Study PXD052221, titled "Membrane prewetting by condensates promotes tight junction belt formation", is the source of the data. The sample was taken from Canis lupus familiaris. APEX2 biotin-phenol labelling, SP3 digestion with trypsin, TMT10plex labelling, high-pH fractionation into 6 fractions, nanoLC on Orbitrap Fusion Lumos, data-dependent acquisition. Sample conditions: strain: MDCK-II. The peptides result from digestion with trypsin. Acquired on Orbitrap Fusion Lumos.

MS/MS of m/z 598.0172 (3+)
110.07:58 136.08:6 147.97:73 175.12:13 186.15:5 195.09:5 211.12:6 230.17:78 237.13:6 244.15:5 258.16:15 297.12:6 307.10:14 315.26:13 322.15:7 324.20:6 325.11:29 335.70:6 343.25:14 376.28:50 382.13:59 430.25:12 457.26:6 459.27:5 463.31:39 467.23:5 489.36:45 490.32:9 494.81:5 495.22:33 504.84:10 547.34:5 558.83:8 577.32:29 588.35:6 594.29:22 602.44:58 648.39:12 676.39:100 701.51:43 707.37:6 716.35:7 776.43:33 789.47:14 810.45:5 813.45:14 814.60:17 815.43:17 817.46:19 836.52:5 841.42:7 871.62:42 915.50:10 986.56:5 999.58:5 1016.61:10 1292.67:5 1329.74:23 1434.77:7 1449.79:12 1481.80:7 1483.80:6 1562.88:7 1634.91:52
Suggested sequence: (tmt)-LFGEIARPTDSK(tmt)
Confidence: 99%
Other possibilities: none found
Modified residues: a TMT 6/10/11-plex tag on the N-terminus and a TMT 6/10/11-plex tag on K12
Chemical formula: C75[13C]8H136N18[15N]2O23
Intensity explained: 34%
Bond coverage: 8 of 11
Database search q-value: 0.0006
Residues whose order the peaks leave open: A6-R7, P8-D10
Assignments: {"376.28": "y1", "463.31": "y2", "776.43": "y5", "558.83": "y8++", "1449.79": "y11", "343.25": "b1", "490.32": "b2", "547.34": "b3", "676.39": "b4", "789.47": "b5", "1016.61": "b7", "1329.74": "b10", "915.50": "y6-NH3", "999.58": "b7-NH3", "315.26": "a1", "648.39": "a4", "230.17": "intact tag"}